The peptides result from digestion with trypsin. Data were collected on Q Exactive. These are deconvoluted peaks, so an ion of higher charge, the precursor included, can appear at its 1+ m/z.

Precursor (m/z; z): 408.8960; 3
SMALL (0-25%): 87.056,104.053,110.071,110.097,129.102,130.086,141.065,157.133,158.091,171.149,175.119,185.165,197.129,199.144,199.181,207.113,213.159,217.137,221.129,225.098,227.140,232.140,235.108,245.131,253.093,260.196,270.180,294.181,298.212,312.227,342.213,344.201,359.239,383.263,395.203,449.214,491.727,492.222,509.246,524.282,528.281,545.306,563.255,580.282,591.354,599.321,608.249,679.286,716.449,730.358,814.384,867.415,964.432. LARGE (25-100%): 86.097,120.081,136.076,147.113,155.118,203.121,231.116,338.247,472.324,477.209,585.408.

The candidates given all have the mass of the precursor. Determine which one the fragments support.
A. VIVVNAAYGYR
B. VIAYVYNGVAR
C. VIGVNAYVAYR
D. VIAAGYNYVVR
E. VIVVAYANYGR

Pick E, VIVVAYANYGR.

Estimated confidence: very high, 99%
Explained peaks: 86.097 = imm. L/I, 136.076 = imm. Y, 175.119 = y1, 509.246 = y4, 185.165 = a2, 580.282 = y5, 213.159 = b2, 814.384 = y7, 492.222 = y4-NH3, 395.203 = y3, 312.227 = b3, 232.140 = y2, 270.180 = internal-VVA, 383.263 = internal-IVVA, 563.255 = y5-NH3, 158.091 = y1-NH3, 87.056 = imm. N